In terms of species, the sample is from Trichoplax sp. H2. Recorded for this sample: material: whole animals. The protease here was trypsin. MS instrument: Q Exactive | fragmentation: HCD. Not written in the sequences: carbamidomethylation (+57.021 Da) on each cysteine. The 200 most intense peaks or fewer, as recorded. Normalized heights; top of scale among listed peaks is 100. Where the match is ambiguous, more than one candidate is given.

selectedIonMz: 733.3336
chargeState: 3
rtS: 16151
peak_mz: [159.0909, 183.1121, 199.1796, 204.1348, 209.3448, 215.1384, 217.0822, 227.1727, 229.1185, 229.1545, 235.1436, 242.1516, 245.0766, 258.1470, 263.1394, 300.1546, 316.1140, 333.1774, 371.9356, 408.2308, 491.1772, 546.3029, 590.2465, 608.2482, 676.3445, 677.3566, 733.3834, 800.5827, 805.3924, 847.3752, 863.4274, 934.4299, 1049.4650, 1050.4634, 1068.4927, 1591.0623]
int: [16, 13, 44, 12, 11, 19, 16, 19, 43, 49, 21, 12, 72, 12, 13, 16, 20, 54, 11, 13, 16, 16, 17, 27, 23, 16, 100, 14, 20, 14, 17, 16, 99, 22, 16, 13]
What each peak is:
1049.4650 y9
245.0766 b2
333.1774 y3
229.1185 internal-ID
608.2482 b5
676.3445 y6
1050.4634 y9 isotope
235.1436 internal-YV-CO
316.1140 internal-DEA
805.3924 y7
215.1384 internal-TL
590.2465 b5-H2O
934.4299 y8
491.1772 b4-H2O
300.1546 internal-AID
217.0822 a2
263.1394 internal-YV
258.1470 y2-H2O
Proposed sequence: EDTYVIDEAIDEETLEGEK [probable, 90%]
Modified residues: none | Mass error: -0.4 ppm | Intensity explained: 56% | Backbone bonds with an ion: 7 of 18 | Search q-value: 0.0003 | Source protein: Cytosolic fatty-acid binding proteins domain-containing protein (TRIADDRAFT_64165, B3S4H2) | Location: 69-87 | Measured neutral mass: 2196.979 Da | Order not fixed by the main ion series: E1-D2, T3-V5, I6-I10, T14-E16, G17-K19